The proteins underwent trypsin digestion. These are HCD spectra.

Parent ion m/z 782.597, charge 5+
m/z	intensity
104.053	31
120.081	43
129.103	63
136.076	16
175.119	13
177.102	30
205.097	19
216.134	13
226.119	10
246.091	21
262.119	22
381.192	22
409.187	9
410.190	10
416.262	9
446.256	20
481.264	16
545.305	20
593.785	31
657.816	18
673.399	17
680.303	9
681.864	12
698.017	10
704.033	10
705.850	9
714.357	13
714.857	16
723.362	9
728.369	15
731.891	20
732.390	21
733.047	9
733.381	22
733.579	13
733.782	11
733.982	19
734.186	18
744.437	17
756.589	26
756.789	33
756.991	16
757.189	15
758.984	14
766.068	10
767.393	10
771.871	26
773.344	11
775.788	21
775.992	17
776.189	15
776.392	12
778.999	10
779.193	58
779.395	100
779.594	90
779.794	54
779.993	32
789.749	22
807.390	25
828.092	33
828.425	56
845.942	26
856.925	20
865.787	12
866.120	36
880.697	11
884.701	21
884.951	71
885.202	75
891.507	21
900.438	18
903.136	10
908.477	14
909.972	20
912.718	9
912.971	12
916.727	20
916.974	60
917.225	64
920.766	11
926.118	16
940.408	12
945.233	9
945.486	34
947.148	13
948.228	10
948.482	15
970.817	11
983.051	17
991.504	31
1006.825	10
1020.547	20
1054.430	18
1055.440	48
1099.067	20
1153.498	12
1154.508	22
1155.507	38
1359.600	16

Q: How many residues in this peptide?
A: Residue count: 33.

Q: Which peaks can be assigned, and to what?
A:
104.053 → imm(M)
120.081 → imm(F)
136.076 → imm(Y)
175.119 → y1
246.091 → b2
416.262 → y3
446.256 → y7++
545.305 → y4
593.785 → b10++
657.816 → b11++
673.399 → y5
704.033 → y17+++
705.850 → b12-NH3++
714.357 → b12++
714.857 → b12++ M+1
731.891 → y12++
732.390 → y12++ M+1
733.047 → y18+++
733.381 → y18+++ M+1
733.579 → y31^5
733.782 → y31^5 M+1
733.982 → y31^5 M+2
734.186 → y31^5 M+3
744.437 → y6
766.068 → y19+++
771.871 → b13++
778.999 → prec-H2O^5
779.193 → prec-NH3^5
779.395 → prec-NH3^5 M+1
779.594 → prec-NH3^5 M+2
779.794 → prec-NH3^5 M+3
789.749 → y20+++
807.390 → b14++
828.092 → y21+++
828.425 → y21+++ M+1
845.942 → y14++
856.925 → b15++
865.787 → y22+++
866.120 → y22+++ M+1
891.507 → y7
900.438 → b16++
908.477 → y23+++
909.972 → y15++
926.118 → b24+++
991.504 → y16++
1006.825 → b26+++
1020.547 → y8
1099.067 → y18++

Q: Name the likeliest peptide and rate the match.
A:
  MNKGERLNQDQLDAVSKYQEVTNNLEFAKELQR [99%]